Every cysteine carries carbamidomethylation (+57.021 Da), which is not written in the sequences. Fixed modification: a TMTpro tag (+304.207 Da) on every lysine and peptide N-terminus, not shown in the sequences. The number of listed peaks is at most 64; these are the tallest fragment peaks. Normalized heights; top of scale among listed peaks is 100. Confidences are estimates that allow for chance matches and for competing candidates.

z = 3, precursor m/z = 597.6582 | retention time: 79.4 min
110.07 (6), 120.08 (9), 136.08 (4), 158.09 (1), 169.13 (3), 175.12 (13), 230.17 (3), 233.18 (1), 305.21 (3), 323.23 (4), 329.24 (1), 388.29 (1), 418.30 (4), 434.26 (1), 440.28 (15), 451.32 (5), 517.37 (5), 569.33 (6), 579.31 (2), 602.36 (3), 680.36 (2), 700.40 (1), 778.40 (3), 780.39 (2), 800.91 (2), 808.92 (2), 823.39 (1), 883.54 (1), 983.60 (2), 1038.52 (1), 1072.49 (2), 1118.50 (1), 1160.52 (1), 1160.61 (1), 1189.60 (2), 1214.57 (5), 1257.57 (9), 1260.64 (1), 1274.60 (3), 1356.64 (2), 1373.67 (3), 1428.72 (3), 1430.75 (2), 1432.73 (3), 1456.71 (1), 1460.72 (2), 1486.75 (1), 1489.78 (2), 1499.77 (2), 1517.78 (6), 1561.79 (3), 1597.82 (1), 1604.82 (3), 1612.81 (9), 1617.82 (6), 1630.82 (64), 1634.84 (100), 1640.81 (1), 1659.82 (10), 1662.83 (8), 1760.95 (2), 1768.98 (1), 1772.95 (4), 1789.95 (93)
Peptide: LVPSSYSEAVASVR, carrying a sodium ion in place of a proton (+21.982 Da) at an undetermined site
Match probability: 0.40
Precursor neutral mass: 1789.953 Da
Peak identities: y_1 (175.12); y_6 (602.36); y_12 (1274.60); y_13 (1373.67); b_1 (418.30); b_2 (517.37); b_8 (1189.60); b_9 (1260.64); b_11 (1430.75); b_12 (1517.78); y_1-NH3 (158.09); y_8-NH3 (823.39); y_11-NH3 (1160.52); y_12-NH3 (1257.57); y_13-NH3 (1356.64); b_12-H2O (1499.77); a_12 (1489.78); immonium Y (136.08); cleaved tag (305.21)

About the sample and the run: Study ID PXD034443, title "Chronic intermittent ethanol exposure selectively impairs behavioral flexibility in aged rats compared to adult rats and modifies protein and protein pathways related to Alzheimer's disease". Organism: Rattus norvegicus. Recorded for this sample: material: hippocampus; time: young adult (8 weeks old at start); tmt mix: ethanol gavage and water gavage rats; fraction: 6. The peptides come from proteins digested with trypsin. Run on Q Exactive HF.